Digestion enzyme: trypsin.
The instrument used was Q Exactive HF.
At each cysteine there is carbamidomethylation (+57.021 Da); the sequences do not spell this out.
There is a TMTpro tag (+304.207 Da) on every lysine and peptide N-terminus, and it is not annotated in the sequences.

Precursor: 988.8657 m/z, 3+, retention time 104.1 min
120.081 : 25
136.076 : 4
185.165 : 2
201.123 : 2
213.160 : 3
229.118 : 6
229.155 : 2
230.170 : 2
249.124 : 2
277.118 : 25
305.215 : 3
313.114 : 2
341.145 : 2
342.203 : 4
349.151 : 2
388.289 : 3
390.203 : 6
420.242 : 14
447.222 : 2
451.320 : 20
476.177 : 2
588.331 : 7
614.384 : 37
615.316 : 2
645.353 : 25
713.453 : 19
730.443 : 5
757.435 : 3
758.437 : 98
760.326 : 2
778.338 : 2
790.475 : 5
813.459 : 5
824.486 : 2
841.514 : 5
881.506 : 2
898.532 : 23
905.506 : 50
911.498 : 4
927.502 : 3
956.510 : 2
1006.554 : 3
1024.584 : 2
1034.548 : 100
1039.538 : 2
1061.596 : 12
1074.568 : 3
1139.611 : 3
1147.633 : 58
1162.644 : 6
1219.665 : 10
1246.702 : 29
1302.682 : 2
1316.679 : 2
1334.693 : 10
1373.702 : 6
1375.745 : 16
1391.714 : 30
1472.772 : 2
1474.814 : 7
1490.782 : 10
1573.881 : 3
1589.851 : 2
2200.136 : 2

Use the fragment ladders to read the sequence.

The precursor ion at m/z 988.8657 carries charge 3+, so its neutral mass is 2963.575 Da.

y series | from C-terminus | start H2O + H+ (19.018):
y1 451.320: +432.302 = K(+304.21)
y2 614.384: +163.064 = Y
y3 713.453: +99.069 = V
y4 841.514: +128.061 = Q
y5 898.532: +57.018 = G
y6 1061.596: +163.064 = Y
y7 1162.644: +101.048 = T
y8 1219.665: +57.021 = G
y9 1334.693: +115.028 = tentatively D
y10 1391.714: +57.021 = G
y11 1490.782: +99.068 = V
y12 1589.851: +99.069 = V
Interval from the last y ion to the full peptide (MH+): 1374.73 = an unassigned stretch

With a proton (1.007) as the starting point, the b ladder from the N-terminus reads:
b1 420.242: +419.235 = D with the terminal +304.21
b3 588.331: +168.089 = a gap (could be A + P, in either order)
b4 645.353: +57.022 = G
b5 758.437: +113.084 = L/I
b6 905.506: +147.069 = F
b7 1034.548: +129.042 = E
b8 1147.633: +113.085 = L/I
b9 1246.702: +99.069 = V
b10 1375.745: +129.043 = E
b11 1474.814: +99.069 = V
b12 1573.881: +99.067 = V

These singly charged ions give only part of the sequence: D[gap 168.089]GLFELVEVVG[gap 115.028]GTYGQVYK. L stands for leucine or isoleucine, which have the same mass.

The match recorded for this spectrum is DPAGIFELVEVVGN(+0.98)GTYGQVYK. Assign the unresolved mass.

The gap of 168.089 is PA, calculated 168.090.
The gap of 115.028 is N(+0.98), calculated 115.027.
Peptide mass: 2963.578 Da (calculated).

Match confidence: firm
Identified fragments: immonium F 120.081; immonium Y 136.076; internal LV-CO 185.165; internal VE-CO 201.123; internal LV 213.160; internal VE 229.118; internal FE-CO 249.124; internal FE 277.118; cleaved tag 305.215; internal ELV 342.203; internal YGQ 349.151; internal IFE 390.203; b1+ 420.242; internal GIFE 447.222; y1+ 451.320; b3+ 588.331; y2+ 614.384; internal PAGIFE 615.316; b4+ 645.353; y3+ 713.453; a5+ 730.443; b5+ 758.437; y4-NH3+ 824.486; y4+ 841.514; y5-NH3+ 881.506; y5+ 898.532; b6+ 905.506; a7+ 1006.554; b7+ 1034.548; y6+ 1061.596; b8+ 1147.633; y7+ 1162.644; y8+ 1219.665; b9+ 1246.702; y9-H2O+ 1316.679; y9+ 1334.693; y10-H2O+ 1373.702; b10+ 1375.745; y10+ 1391.714; y11-H2O+ 1472.772; b11+ 1474.814; y11+ 1490.782; b12+ 1573.881; y12+ 1589.851